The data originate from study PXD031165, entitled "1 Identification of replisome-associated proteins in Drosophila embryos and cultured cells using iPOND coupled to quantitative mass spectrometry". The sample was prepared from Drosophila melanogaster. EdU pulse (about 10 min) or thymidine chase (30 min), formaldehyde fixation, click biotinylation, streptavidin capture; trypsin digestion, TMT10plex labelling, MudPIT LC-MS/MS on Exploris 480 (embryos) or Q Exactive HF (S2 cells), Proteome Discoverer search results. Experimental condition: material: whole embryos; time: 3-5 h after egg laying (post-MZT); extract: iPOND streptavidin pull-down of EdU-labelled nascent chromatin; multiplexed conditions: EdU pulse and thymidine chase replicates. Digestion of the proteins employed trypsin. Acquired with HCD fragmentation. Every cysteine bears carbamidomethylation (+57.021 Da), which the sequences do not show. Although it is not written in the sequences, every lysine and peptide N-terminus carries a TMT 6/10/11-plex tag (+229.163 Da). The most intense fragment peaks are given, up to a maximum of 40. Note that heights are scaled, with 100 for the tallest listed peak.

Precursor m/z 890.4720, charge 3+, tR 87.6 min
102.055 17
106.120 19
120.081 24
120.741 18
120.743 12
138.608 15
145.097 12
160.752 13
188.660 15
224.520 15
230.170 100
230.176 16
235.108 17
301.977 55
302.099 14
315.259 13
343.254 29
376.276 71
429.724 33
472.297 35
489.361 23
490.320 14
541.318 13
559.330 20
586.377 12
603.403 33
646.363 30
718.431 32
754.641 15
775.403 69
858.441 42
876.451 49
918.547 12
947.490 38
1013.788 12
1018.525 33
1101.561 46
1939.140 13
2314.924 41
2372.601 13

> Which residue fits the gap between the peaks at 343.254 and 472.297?
Observed difference: 129.043. Matching residue: glutamate (E). Residue mass: 129.043.

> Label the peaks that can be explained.
376.276	y1 +K
489.361	y2 +L
603.403	y3 +N
718.431	y4 +D
918.547	y6 +SL
343.254	b1 +I
472.297	b2 +E
559.330	b3 +S
646.363	b4 +S
775.403	b5 +E
876.451	b6 +T
947.490	b7 +A
1018.525	b8 +A
586.377	y3-NH3
541.318	b3-H2O
858.441	b6-H2O
1101.561	b9-H2O
315.259	a1
235.108	internal FS
302.099	internal ADD
102.055	imm E
120.081	imm F
230.170	whole tag

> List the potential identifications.
IESSETAATIAADDFSLDNLK
Reliability: 99%